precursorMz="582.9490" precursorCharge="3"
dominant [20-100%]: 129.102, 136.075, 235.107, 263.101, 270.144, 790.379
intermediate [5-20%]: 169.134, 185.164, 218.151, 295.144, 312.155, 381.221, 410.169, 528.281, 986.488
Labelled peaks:
- 218.151: y2 +AK
- 528.281: y4 +FY
- 790.379: y6 +DF
- 986.488: y8 +PV
- 263.101: b2 +DF
- 129.102: y1-H2O
- 235.107: a2
- 270.144: internal TPA
- 295.144: internal FF
- 312.155: internal PVD
- 410.169: internal DFF
- 136.075: Imm-Y
Possible identities: {"DFQTPATPVDFFYAK": "90%"}
Mods: none
Chemical formula: C84H115N17O24
Share of listed intensity explained: 87%
Bonds covered: 5 of 14
From protein: Phenylalanine--tRNA ligase beta subunit (pheT, A0AAX1K3I1)
Location: 611-625
Residues the ladder does not order: D1-F2, Q3-T7, P8-V9, D10-F11, F12-Y13, A14-K15

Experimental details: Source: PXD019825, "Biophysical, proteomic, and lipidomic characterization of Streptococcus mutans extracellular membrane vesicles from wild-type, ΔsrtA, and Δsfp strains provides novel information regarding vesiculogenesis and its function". The sample comes from Streptococcus mutans serotype C. The sample: material: cytoplasmic membrane; medium: Terleckyj defined medium; genotype: sfp deletion. The protease here was trypsin. Instrument: Q Exactive HF.